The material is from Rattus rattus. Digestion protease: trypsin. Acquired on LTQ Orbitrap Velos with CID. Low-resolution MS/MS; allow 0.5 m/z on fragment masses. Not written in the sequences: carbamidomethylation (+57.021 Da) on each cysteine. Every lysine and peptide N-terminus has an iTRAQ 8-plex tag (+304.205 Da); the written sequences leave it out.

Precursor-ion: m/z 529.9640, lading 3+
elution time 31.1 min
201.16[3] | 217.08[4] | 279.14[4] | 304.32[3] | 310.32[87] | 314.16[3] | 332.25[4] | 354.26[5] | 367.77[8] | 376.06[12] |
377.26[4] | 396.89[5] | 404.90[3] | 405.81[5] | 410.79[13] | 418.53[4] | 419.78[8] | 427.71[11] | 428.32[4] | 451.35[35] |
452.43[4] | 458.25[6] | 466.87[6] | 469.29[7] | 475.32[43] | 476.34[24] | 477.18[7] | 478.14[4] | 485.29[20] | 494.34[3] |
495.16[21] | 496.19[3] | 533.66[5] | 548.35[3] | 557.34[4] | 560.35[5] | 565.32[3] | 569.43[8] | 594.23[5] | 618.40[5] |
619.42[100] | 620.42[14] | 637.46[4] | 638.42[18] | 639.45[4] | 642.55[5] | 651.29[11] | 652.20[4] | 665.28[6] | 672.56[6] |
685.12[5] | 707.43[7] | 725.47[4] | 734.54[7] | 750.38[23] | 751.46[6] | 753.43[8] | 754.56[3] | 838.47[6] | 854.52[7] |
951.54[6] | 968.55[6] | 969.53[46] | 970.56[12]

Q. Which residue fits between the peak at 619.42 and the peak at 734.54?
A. Taking the difference yields 115.12, in agreement with aspartate (D), residue mass 115.03.

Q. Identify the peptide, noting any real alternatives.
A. AVYDTDPAK
Confidence: very high, 99%

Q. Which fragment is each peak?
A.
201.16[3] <?> | 217.08[4] <?> | 279.14[4] <?> | 304.32[3] <?> | 310.32[87] <y3²⁺> | 314.16[3] <?> | 332.25[4] <?> | 354.26[5] <?> | 367.77[8] <y4²⁺> | 376.06[12] <?> |
377.26[4] <?> | 396.89[5] <?> | 404.90[3] <?> | 405.81[5] <?> | 410.79[13] <?> | 418.53[4] <?> | 419.78[8] <?> | 427.71[11] <b5²⁺> | 428.32[4] <?> | 451.35[35] <y1> |
452.43[4] <y1 iso1> | 458.25[6] <?> | 466.87[6] <?> | 469.29[7] <?> | 475.32[43] <b2> | 476.34[24] <?> | 477.18[7] <?> | 478.14[4] <?> | 485.29[20] <b6²⁺> | 494.34[3] <?> |
495.16[21] <?> | 496.19[3] <?> | 533.66[5] <?> | 548.35[3] <?> | 557.34[4] <y7²⁺> | 560.35[5] <?> | 565.32[3] <?> | 569.43[8] <?> | 594.23[5] <?> | 618.40[5] <?> |
619.42[100] <y3> | 620.42[14] <?> | 637.46[4] <?> | 638.42[18] <b3> | 639.45[4] <b3 iso1> | 642.55[5] <?> | 651.29[11] <?> | 652.20[4] <?> | 665.28[6] <?> | 672.56[6] <?> |
685.12[5] <?> | 707.43[7] <?> | 725.47[4] <?> | 734.54[7] <y4> | 750.38[23] <?> | 751.46[6] <?> | 753.43[8] <b4> | 754.56[3] <b4 iso1> | 838.47[6] <?> | 854.52[7] <b5> |
951.54[6] <b6-H2O> | 968.55[6] <?> | 969.53[46] <b6> | 970.56[12] <b6 iso1>

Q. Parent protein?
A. Glycolipid transfer protein (GLTP, B0BNM9, Rattus norvegicus), residues 58 to 66.

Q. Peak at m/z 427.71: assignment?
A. m/z 427.71 represents b5²⁺, namely the first 5 residues (AVYDT), charge 2+.

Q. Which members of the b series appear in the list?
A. b2, b3, b4, b5 and b6.

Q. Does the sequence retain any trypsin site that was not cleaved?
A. No missed cleavages.